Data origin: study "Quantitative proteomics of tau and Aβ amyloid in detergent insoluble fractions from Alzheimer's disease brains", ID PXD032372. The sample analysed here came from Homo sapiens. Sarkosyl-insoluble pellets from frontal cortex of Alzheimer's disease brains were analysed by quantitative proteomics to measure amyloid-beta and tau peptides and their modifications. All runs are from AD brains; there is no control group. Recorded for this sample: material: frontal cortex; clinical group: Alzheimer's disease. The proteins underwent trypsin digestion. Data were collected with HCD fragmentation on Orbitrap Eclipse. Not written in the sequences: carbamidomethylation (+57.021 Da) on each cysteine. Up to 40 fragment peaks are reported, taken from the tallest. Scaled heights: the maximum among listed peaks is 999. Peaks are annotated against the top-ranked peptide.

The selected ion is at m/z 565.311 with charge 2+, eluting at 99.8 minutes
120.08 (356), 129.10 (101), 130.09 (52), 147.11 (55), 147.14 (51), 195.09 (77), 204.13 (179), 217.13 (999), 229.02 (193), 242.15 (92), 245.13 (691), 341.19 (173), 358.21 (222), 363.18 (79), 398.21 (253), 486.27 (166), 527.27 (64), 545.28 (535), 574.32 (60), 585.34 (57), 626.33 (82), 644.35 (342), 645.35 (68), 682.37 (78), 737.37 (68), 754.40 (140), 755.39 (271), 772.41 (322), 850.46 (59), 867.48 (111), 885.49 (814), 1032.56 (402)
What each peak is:
- y(1), 147.11
- y(2), 204.13
- y(3), 341.19
- y(4), 398.21
- y(5), 545.28
- y(6), 644.35
- y(7), 772.41
- y(8), 885.49
- y(9), 1032.56
- b(2), 245.13
- b(3), 358.21
- b(4), 486.27
- b(5), 585.34
- y(1)-H2O, 129.10
- y(1)-NH3, 130.09
- y(7)-NH3, 755.39
- a(2), 217.13
- internal GH, 195.09
- internal LQ, 242.15
- immonium F, 120.08
Candidate sequences:
#1 PFLQVFGHGK (99%)
Modified residues: none
Elemental formula: C55H80N14O12
Monoisotopic mass: 1128.6080 Da
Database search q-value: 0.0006
Observed mass: 1128.607 Da
Order not shown by the fragments: none